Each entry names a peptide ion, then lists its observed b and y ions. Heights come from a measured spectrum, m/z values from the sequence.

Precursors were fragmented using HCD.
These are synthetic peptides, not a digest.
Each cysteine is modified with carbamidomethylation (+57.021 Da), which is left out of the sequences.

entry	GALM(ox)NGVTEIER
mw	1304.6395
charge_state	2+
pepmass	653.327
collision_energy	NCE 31
         m/z    abundance   Annotation
     129.066            2           b2
     175.119           16           y1
     242.150           35           b3
     304.162           12           y2
     389.185           13           b4
     417.246           17           y3
     503.228            1           b5
     532.756           10        y9 2+
     546.288           15           y4
     560.250            1           b6
     589.298            6       y10 2+
     647.336           83           y5
     659.318            1           b7
     746.404           23           y6
     803.426           58           y7
     917.469          100           y8
    1002.492            2          b10
    1064.504           24           y9
    1177.588            2          y10

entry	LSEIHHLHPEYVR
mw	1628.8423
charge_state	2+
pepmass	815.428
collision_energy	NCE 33
         m/z    abundance   Annotation
     175.119           31           y1
     201.123            8           b2
     274.187            6           y2
     330.166           27           b3
     400.706            1        y6 2+
     437.251           22           y3
     443.250            6           b4
     484.259            2        b8 2+
     525.778           17        y8 2+
     566.293            4           y4
     580.309           41           b5
     594.307           43        y9 2+
     597.307            3       b10 2+
     650.849           13       y10 2+
     663.346          100           y5
     678.838            2       b11 2+
     715.370            5       y11 2+
     717.368           38           b6
     728.373            1       b12 2+
     758.886            8       y12 2+
     800.405           99           y6
     830.452           28           b7
     913.489           75           y7
     967.511           18           b8
    1050.548           85           y8
    1187.607           29           y9
    1193.606            2          b10
    1300.691            2          y10
    1356.670            1          b11
    1429.734            1          y11
    1455.738            2          b12

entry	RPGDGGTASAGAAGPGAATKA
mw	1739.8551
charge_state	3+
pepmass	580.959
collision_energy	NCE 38
         m/z    abundance   Annotation
     218.150           28           y2
     254.161            7           b2
     308.177           55        y7 2+
     311.183            2           b3
     319.198           29           y3
     321.154           12        b7 2+
     336.687           11        y8 2+
     356.672           16        b8 2+
     390.235           30           y4
     400.188           36        b9 2+
     426.210           57           b4
     435.707           18       b10 2+
     461.272           15           y5
     464.218           78       b11 2+
     483.231            7           b5
     499.736           19       b12 2+
     518.293           26           y6
     535.255            8       b13 2+
     540.253           19           b6
     563.765            5       b14 2+
     615.346           66           y7
     641.300           46           b7
     658.334            2       y17 2+
     672.367          100           y8
     712.337           61           b8
     743.405           55           y9
     799.369           46           b9
     814.442            9          y10
     870.406           16          b10
     871.463           37          y11
     927.428           71          b11
     942.500            7          y12
     998.465           23          b12
    1029.532            4          y13
    1069.502            9          b13
    1126.524           13          b14

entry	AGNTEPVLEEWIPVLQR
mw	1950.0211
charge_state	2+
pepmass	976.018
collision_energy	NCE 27
         m/z    abundance   Annotation
     175.119            9           y1
     344.156            9           b4
     473.199           25           b5
     612.383          100           y5
     725.467           15           y6
     739.922           22       y12 2+
     911.546           17           y7
    1169.631           23           y9
    1282.715           25          y10
    1381.784           25          y11
    1478.837           53          y12

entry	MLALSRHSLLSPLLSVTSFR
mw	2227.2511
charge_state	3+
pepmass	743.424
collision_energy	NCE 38
         m/z    abundance   Annotation
     175.119           47           y1
     245.132           31           b2
     316.169           12           b3
     405.226            5        b7 2+
     405.229            5        y7 2+
     409.219            4           y3
     448.742           28        b8 2+
     505.284           12        b9 2+
     510.267           24           y4
     561.826            4       b10 2+
     605.342            5       b11 2+
     609.336           12           y5
     610.356           49       y11 2+
     672.386            6           b6
     696.367          100           y6
     809.445           40           b7
     809.452           40           y7
     810.469           29       b15 2+
     922.536           14           y8
     992.571           13       y18 2+
    1009.561            6           b9
    1019.588           30           y9
    1106.620           16          y10
    1219.704            9          y11

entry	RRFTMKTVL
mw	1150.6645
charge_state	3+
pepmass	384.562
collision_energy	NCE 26
         m/z    abundance   Annotation
     132.102           92           y1
     157.108            5        b2 2+
     231.170           18           y2
     346.687            5        b5 2+
     410.734           76        b6 2+
     460.278            5           b3
     461.258           37        b7 2+
     510.792          100        b8 2+
     692.366            6           b5

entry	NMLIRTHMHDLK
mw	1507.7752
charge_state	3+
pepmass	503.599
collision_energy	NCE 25
         m/z    abundance   Annotation
     147.113           11           y1
     246.091           12           b2
     260.197           47           y2
     322.165            1        y5 2+
     359.175            5           b3
     375.224            1           y3
     390.695            2        y6 2+
     433.737            2        b7 2+
     472.259            1           b4
     499.257            2        b8 2+
     512.283            4           y4
     519.269            5        y8 2+
     567.787            4        b9 2+
     575.811           30        y9 2+
     625.300           79       b10 2+
     628.360            1           b5
     632.353          100       y10 2+
     643.323            4           y5
     681.842            5       b11 2+
     697.873           13       y11 2+
     866.466            2           b7
     881.430            1           y7
     997.507            2           b8

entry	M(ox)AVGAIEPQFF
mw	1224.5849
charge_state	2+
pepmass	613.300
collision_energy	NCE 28
         m/z    abundance   Annotation
     166.086           59           y1
     219.080           18           b2
     313.155           92           y2
     318.148           34           b3
     375.170            4           b4
     441.213            2           y3
     446.207           24           b5
     538.266           69           y4
     559.291           40           b6
     667.309            4           y5
     688.333          100           b7
     785.386            6           b8
     908.451            3           y8
     913.445           73           b9
    1060.513           11          b10

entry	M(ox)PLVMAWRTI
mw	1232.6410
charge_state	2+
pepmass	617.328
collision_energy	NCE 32
         m/z    abundance   Annotation
     132.102            3           y1
     233.150            4           y2
     245.095           27           b2
     358.180           38           b3
     389.251           10           y3
     457.248           13           b4
     501.257            2        b8 2+
     543.810            6        y9 2+
     575.330           18           y4
     588.288            1           b5
     646.367           43           y5
     659.326            1           b6
     777.408          100           y6
     876.476           86           y7
     989.560           37           y8
    1086.613           20           y9

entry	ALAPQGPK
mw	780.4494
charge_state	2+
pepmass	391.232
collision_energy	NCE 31
         m/z    abundance   Annotation
     147.113            8           y1
     185.128           54           b2
     244.166            8           y2
     256.166            5           b3
     263.653           14        y5 2+
     299.171            8        y6 2+
     301.187           23           y3
     429.246            6           y4
     526.298           79           y5
     597.336          100           y6
     710.420            6           y7